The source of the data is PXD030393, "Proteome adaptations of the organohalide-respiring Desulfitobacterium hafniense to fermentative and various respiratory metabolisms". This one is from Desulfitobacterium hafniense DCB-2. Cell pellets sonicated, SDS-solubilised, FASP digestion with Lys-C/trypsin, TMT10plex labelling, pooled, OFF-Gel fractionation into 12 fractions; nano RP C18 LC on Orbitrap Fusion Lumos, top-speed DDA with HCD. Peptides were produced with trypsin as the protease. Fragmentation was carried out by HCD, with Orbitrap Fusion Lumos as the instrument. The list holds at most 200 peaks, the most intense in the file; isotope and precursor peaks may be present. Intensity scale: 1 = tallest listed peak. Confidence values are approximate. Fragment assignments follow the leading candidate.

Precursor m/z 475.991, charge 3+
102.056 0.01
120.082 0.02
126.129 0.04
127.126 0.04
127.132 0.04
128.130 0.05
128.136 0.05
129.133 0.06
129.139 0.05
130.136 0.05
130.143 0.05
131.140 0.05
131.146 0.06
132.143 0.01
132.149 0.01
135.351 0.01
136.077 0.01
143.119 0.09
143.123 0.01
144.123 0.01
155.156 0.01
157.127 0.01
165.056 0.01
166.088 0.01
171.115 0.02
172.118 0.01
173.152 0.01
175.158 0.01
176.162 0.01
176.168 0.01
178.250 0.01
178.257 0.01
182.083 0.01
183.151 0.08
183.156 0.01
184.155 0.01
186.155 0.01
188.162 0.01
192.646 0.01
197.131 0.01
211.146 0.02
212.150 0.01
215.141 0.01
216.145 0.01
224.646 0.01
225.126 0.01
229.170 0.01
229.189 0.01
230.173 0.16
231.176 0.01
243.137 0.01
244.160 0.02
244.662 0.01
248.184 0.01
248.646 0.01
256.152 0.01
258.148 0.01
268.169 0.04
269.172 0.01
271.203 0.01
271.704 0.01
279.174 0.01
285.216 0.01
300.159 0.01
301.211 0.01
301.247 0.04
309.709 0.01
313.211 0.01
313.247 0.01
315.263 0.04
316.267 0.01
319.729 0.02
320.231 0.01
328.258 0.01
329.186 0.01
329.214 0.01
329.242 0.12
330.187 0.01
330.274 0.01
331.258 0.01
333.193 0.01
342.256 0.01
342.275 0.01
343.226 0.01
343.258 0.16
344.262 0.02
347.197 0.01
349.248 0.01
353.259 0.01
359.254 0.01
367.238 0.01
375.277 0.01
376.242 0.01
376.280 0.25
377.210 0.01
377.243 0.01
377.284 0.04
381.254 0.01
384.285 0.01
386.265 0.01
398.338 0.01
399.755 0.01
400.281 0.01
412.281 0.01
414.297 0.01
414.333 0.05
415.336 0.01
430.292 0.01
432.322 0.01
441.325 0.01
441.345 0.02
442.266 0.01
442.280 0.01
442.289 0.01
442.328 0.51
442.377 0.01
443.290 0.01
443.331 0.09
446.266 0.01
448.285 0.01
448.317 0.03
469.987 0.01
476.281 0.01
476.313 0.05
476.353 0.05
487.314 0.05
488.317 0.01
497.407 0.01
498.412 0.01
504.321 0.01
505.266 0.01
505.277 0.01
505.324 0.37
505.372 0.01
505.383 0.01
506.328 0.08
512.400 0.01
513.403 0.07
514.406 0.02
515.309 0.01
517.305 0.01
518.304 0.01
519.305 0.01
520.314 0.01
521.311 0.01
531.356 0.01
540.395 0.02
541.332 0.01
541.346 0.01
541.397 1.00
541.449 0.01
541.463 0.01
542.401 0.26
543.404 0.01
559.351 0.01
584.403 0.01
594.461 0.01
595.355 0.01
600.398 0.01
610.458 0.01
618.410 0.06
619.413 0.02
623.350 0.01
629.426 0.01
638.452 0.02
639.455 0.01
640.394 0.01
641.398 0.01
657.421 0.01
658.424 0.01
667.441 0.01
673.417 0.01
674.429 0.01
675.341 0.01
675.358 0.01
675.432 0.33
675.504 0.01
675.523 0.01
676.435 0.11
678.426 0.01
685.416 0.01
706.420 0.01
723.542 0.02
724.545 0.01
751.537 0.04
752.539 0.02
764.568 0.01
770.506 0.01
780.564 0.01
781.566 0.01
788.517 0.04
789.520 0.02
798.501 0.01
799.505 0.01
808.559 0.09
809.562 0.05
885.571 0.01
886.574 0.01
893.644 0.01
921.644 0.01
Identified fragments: {"376.280": "y_1", "505.324": "y_2", "618.410": "y_3", "309.709": "y_3(2+)", "675.432": "y_4", "788.517": "y_5", "885.571": "y_6", "343.258": "b_1", "442.328": "b_2", "541.397": "b_3", "638.452": "b_4", "751.537": "b_5", "808.559": "b_6", "921.644": "b_7", "359.254": "y_1-NH3", "487.314": "y_2-H2O", "244.160": "y_2-H2O(2+)", "600.398": "y_3-H2O", "657.421": "y_4-H2O", "329.214": "y_4-H2O(2+)", "770.506": "y_5-H2O", "315.263": "a_1", "414.333": "a_2", "513.403": "a_3", "610.458": "a_4", "723.542": "a_5", "780.564": "a_6", "893.644": "a_7", "469.987": "parent-H2O(3+)", "143.119": "internal-IG-CO", "171.115": "internal-IG", "183.151": "internal-PI-CO", "197.131": "internal-VP", "211.146": "internal-PI", "215.141": "internal-LE-CO", "225.126": "internal-LE-H2O", "243.137": "internal-LE", "268.169": "internal-PIG", "300.159": "internal-GLE", "367.238": "internal-VPIG", "381.254": "internal-PIGL", "102.056": "imm(E)", "230.173": "cleaved tag", "126.129": "tag reporter", "127.126": "tag reporter", "127.132": "tag reporter", "128.130": "tag reporter", "128.136": "tag reporter", "129.133": "tag reporter", "129.139": "tag reporter", "130.136": "tag reporter", "130.143": "tag reporter", "131.140": "tag reporter", "131.146": "tag reporter", "132.143": "tag reporter+i", "132.149": "tag reporter+i", "144.123": "internal-IG-CO+i", "172.118": "internal-IG+i", "184.155": "internal-PI-CO+i", "212.150": "internal-PI+i", "216.145": "internal-LE-CO+i", "231.176": "cleaved tag+i", "244.662": "y_2-H2O(2+)+i", "269.172": "internal-PIG+i", "316.267": "a_1+i", "344.262": "b_1+i", "377.284": "y_1+i", "415.336": "a_2+i", "443.331": "b_2+i", "488.317": "y_2-H2O+i", "506.328": "y_2+i", "514.406": "a_3+i", "542.401": "b_3+i", "543.404": "b_3+2i", "619.413": "y_3+i", "639.455": "b_4+i", "658.424": "y_4-H2O+i", "676.435": "y_4+i", "724.545": "a_5+i", "752.539": "b_5+i", "781.566": "a_6+i", "789.520": "y_5+i", "809.562": "b_6+i", "886.574": "y_6+i"}
Ranked matches:
#1 [+229.1629]-LVVPIGLEK[+229.1629] - secure, 99%
Modified residues: a TMT 6/10/11-plex tag on the N-terminus and a TMT 6/10/11-plex tag on K9
Elemental formula: C62[13C]8H122N12[15N]2O16
Calculated monoisotopic mass: 1424.9372 Da
Matched intensity: 88%
Organism: Desulfitobacterium hafniense
Order not fixed by the main ion series: none